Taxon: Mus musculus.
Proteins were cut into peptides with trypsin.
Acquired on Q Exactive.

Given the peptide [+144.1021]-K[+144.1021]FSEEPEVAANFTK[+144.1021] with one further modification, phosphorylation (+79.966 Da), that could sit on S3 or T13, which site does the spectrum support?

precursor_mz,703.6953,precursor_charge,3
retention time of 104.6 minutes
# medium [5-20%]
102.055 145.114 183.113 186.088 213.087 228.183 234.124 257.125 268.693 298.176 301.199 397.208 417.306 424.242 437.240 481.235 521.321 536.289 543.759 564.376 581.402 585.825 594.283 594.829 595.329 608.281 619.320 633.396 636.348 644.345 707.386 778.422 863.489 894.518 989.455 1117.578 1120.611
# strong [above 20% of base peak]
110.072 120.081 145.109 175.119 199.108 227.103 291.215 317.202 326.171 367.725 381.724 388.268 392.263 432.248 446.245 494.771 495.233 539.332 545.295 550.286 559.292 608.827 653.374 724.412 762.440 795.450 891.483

S3 is the modified position, so the peptide reads [+144.1021]-K[+144.1021]FS[+79.9663]EEPEVAANFTK[+144.1021]. S3 accounts for y2 at 392.263, y3 at 539.332 and y5 at 724.412, which T13 cannot do.

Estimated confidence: very high
What each peak is:
- 291.22: y1
- 392.26: y2
- 539.33: y3
- 653.37: y4
- 724.41: y5
- 795.45: y6
- 894.52: y7
- 1120.61: y9
- 417.31: b1
- 564.38: b2
- 989.46: b5
- 495.23: b5^2
- 543.76: b6^2
- 608.28: b7^2
- 521.32: y3-18
- 636.35: y4-17
- 707.39: y5-17
- 778.42: y6-17
- 633.40: b3-98
- 317.20: b3-98^2
- 762.44: b4-98
- 381.72: b4-98^2
- 891.48: b5-98
- 446.25: b5-98^2
- 494.77: b6-98^2
- 1117.58: b7-98
- 559.29: b7-98^2
- 608.83: b8-98^2
- 644.35: b9-98^2
- 186.09: int AN
- 199.11: int EP-28
- 227.10: int EP
- 257.13: int AAN
- 326.17: int PEV
- 397.21: int PEVA
- 102.06: imm E
- 120.08: imm F
- 145.11: whole tag